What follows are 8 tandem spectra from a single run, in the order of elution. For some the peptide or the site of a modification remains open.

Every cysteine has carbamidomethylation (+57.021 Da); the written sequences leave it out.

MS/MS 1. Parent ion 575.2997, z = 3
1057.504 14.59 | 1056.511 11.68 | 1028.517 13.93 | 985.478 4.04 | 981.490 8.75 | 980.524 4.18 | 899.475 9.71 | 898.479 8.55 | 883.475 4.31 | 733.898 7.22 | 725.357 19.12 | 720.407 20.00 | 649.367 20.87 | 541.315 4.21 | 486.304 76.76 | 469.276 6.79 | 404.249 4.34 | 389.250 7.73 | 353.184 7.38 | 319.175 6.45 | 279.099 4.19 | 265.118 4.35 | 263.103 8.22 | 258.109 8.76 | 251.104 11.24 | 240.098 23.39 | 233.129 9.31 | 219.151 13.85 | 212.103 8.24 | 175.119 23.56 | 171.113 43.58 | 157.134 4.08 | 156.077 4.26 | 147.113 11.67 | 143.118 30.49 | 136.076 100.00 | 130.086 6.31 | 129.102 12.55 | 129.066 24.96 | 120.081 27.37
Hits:
- EQLSREPYAYPTLR picked at isotope +1 (0.99)
Chemical formula: C77H119N21O24
Share of listed intensity explained: 55%
Bonds covered: 8 of 13
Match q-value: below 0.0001
Ion assignments:
mz,ion
136.076,imm Y
175.119,y1
240.098,b2-H2O
258.109,b2
353.184,b3-H2O
389.250,y3
469.276,y4-NH3
486.304,y4
649.367,y5
720.407,y6
725.357,b6-H2O
883.475,y7
980.524,y8
985.478,b8-H2O
1056.511,b9-H2O
1057.504,b9-NH3

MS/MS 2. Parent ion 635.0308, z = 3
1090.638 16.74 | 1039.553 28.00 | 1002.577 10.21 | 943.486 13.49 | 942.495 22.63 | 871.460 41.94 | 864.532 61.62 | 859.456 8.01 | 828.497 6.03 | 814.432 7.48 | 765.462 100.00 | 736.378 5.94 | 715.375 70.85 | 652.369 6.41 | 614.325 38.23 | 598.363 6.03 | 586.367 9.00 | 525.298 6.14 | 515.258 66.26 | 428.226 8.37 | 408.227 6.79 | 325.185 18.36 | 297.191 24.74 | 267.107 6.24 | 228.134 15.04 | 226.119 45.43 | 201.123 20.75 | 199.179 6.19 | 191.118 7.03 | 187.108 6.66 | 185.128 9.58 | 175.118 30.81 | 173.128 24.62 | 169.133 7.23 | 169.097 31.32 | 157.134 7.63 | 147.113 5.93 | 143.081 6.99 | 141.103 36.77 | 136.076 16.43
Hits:
- IGRLPIDVPAGVTVSVN[-17.0265]GR (0.70)
Ion assignments:
mz,ion
141.103,internal-PA-CO
169.097,internal-PA
173.128,internal-VT-CO
175.118,y1
187.108,internal-VS
201.123,internal-VT
226.119,internal-PAG
228.134,internal-AGV
325.185,internal-VPAG
428.226,y4
515.258,y5
614.325,y6
715.375,y7
765.462,b7
814.432,y8
864.532,b8
871.460,y9
942.495,y10
1039.553,y11

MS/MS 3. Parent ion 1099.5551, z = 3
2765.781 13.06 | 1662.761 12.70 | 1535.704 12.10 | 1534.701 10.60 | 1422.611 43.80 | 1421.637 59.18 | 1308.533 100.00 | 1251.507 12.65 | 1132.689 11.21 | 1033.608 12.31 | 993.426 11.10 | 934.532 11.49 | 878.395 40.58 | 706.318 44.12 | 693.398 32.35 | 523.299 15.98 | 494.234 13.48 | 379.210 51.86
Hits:
- KTGHVAVLQVVKDEEGAIIGEEDATPDDFGR picked at isotope +1 (0.99)
Chemical formula: C142H227N39O51
Share of listed intensity explained: 89%
Bonds covered: 15 of 30
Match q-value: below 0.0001
Ion assignments:
mz,ion
379.210,y3
494.234,y4
523.299,b5
693.398,b7
706.318,y6
878.395,y8
934.532,b9
993.426,y9
1033.608,b10
1132.689,b11
1251.507,y11
1308.533,y12
1421.637,y13
1534.701,y14
1535.704,y14 M+1
1662.761,y16

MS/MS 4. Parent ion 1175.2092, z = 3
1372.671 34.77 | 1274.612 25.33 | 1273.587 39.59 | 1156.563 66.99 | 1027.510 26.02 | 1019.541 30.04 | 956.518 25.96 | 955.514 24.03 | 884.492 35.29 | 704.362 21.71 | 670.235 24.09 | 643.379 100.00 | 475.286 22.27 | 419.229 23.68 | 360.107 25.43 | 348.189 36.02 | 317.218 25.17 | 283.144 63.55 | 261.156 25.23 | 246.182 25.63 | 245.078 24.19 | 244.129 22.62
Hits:
- FYDEDKGFGFIASDDGQDVFLHASAM[+15.9949]PAGTAVK picked at isotope +1 (0.55)
- FYDEDKGFGFIASDDGQ[+0.9840]DVFLHASAM[+15.9949]PAGTAVK (0.05)
The 1 Da shift has two readings: isotope or deamidation.
Ion assignments (first sequence):
mz,ion
244.129,internal-DK
245.078,internal-DE
246.182,y2
283.144,a2
317.218,y3
360.107,internal-DED
419.229,internal-FIAS
475.286,y5
643.379,y7
670.235,b5
955.514,y11-CH4SO
956.518,y11-CH4SO M+1
1156.563,y12

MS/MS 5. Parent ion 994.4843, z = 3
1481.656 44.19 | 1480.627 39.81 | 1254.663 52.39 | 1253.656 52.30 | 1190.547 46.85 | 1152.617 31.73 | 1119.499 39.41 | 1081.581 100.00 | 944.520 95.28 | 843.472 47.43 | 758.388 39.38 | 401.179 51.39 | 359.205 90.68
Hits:
- REDFPIMN[+0.9840]DAYGAFVTAHTTNGVLPSR picked at isotope +1 (0.90)
Chemical formula: C131H198N36O42S
Share of listed intensity explained: 83%
Bonds covered: 9 of 26
Ion assignments:
mz,ion
359.205,y3
401.179,b3
758.388,b6
843.472,y8
944.520,y9
1081.581,y10
1152.617,y11
1253.656,y12
1254.663,y12 M+1
1481.656,b13

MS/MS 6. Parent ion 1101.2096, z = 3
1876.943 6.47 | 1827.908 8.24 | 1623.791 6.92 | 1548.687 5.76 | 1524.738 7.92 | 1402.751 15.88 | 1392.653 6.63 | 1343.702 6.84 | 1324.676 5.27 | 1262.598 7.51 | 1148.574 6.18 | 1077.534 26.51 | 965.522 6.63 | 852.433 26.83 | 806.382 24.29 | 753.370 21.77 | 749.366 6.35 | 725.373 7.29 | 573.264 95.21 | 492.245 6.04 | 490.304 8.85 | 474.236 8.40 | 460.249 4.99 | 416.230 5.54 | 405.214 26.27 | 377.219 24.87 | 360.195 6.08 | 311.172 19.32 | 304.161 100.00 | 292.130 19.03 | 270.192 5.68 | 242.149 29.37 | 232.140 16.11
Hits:
- LGAYLSPGTTVM[+15.9949]HEGFVNFNAGTLGASMVEGR picked at isotope +2 (0.75)
- LGAYLSPGTTVM[+15.9949]HEGFVN[+0.9840]FNAGTLGASMVEGR picked at isotope +1 (0.10)
The 1 Da shift has two readings: isotope or deamidation.
Ion assignments (first sequence):
mz,ion
232.140,y2
242.149,b3
292.130,internal-GAY
377.219,a4
405.214,b4
460.249,y4
749.366,y7
806.382,y8
1077.534,y11
1148.574,y12
1392.653,y14-NH3

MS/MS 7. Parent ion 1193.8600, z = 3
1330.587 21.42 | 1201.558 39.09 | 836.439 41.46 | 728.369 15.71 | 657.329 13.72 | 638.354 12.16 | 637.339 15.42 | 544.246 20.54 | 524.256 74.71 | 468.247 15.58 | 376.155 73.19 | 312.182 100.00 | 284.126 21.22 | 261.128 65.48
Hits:
- MIDPALADAGLGDAEDDDFDAIESYDSQLPDHR picked at isotope +2 (0.60)
Ion assignments:
mz,ion
284.126,internal-DPA
312.182,y2
468.247,internal-PALAD
524.256,y4
637.339,y5

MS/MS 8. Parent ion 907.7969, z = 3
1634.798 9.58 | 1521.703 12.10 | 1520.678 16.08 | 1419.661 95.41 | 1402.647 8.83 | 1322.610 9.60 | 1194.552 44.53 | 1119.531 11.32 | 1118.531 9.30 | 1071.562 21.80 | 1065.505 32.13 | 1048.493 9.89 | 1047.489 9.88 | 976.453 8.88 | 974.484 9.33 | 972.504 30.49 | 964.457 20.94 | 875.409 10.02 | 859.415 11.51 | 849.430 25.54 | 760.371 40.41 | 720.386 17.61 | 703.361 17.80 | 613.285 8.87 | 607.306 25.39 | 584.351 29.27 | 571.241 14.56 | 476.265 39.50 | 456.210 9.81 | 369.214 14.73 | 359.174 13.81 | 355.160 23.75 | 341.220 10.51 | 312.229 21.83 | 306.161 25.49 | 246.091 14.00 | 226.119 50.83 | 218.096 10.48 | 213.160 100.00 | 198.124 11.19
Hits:
- VLVFDEPTAVLTPQETDELM[+15.9949]GIMR picked at isotope +1 (0.80)
Ion assignments:
mz,ion
213.160,b2
306.161,y2
312.229,b3
355.160,internal-PQE
369.214,internal-PTAV
456.210,internal-TPQE
476.265,y4
703.361,b6
972.504,b9
1065.505,y19-NH3^2+

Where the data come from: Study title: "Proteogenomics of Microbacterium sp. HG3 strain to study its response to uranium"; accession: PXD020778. The origin of the sample is Microbacterium sp. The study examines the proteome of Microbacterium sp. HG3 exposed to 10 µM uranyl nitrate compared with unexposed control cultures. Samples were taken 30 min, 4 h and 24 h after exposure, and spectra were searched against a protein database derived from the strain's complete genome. Sample details: strain: HG3. The proteins were cleaved with trypsin. Analysis was carried out on Q Exactive HF.